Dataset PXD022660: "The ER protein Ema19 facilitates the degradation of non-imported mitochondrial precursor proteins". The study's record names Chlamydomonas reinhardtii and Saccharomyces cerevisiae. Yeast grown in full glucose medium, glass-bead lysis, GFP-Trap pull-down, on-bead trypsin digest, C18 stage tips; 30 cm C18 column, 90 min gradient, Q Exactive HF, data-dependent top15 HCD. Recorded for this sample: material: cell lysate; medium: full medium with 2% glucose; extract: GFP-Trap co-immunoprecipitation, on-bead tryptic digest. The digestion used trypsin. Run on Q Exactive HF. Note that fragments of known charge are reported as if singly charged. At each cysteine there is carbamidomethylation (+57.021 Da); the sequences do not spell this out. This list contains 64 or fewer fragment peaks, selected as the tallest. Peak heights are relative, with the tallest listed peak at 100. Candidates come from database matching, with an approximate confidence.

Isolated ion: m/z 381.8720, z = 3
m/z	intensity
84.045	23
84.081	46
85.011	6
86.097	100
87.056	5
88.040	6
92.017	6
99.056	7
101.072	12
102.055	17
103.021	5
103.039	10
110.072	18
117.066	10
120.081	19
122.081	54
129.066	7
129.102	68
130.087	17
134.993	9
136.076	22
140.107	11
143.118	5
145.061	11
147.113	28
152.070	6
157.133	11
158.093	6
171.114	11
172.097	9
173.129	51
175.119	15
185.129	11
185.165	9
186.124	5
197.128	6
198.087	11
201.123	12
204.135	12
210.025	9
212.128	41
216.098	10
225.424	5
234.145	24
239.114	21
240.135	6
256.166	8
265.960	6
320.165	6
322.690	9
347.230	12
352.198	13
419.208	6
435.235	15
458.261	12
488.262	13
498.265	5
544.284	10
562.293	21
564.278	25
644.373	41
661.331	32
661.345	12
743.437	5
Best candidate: THLTESQISK (0.99)
Mods: none
Error: +0.9 ppm
Bonds covered: 5 of 9
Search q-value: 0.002
Protein match: Uncharacterized protein YMR178W (YMR178W, Q03219)
Organism: Saccharomyces cerevisiae
Observed mass: 1142.594 Da
Order not fixed by the main ion series: T1-H2, T4-Q7
Peak identities: 147.11 (y1 +K); 234.15 (y2 +S); 347.23 (y3 +I); 239.11 (b2 +TH); 352.20 (b3 +L); 129.10 (y1-H2O); 130.09 (y1-NH3); 458.26 (y4-NH3); 435.24 (b4-H2O); 564.28 (b5-H2O); 84.05 (imm. E-H2O); 84.08 (imm. K-NH3); 86.10 (imm. L/I); 101.07 (imm. Q); 102.06 (imm. E); 110.07 (imm. H)